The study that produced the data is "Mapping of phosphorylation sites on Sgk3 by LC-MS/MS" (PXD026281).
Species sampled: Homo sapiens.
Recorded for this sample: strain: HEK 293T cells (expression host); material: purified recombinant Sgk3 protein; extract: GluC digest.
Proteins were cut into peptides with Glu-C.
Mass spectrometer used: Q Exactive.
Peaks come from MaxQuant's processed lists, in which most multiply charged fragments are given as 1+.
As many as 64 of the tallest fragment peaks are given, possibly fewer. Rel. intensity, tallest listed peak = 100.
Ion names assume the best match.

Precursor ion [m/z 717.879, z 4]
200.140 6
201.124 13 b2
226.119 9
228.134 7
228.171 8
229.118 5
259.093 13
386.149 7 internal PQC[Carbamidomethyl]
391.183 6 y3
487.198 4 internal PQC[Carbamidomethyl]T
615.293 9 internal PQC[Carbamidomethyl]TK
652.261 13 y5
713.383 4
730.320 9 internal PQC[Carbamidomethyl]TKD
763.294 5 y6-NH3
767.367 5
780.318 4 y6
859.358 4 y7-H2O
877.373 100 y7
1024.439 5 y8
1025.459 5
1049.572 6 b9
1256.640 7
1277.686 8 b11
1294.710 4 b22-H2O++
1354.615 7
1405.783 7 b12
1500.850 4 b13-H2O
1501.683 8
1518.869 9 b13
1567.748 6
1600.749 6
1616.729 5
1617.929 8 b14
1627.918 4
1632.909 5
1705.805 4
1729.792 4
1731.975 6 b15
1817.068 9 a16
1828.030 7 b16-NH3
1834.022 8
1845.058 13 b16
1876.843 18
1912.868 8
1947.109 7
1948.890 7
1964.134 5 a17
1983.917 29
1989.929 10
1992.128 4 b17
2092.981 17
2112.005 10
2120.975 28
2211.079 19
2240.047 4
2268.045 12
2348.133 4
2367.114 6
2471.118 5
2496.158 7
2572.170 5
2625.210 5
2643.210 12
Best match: SILQNKHLDVEKIVNLFPQC[Carbamidomethyl]TKDE
Conf.: high, 99%
Matched intensity: 44%
Backbone bonds with an ion: 12 of 23
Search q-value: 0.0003
Source protein: Secernin-3 (SCRN3, Q0VDG4)